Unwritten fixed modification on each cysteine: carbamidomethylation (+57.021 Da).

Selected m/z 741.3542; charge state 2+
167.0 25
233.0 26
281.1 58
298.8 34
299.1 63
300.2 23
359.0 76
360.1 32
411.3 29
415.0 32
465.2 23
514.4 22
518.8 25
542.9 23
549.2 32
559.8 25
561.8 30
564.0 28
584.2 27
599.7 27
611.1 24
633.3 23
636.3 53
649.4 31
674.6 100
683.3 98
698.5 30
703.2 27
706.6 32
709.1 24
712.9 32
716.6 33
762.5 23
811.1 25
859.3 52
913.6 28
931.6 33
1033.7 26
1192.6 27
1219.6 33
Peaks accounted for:
ion	m/z
y(6)+	649.4
b(7)-NH3+	703.2
y(7)+	762.5
y(11)+	1192.6
Putative peptide: STTSQNTLAAM[Oxidation]ANR
Confidence in the match: 90%
Modifications: oxidation on M11; Chemical formula: C57H100N20O24S; Precursor mass error: -0.1 ppm; Explained intensity: 8%; Bonds covered: 3 of 13; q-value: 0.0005; Residues whose order the peaks leave open: S1-T3, S4-T7, A9-R14

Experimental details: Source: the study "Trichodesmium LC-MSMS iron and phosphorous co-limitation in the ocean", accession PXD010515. Biological source: Trichodesmium erythraeum IMS101. The enzyme used for digestion was trypsin. Instrument = Orbitrap Fusion. The fragment scans are low resolution (about ±0.5 m/z).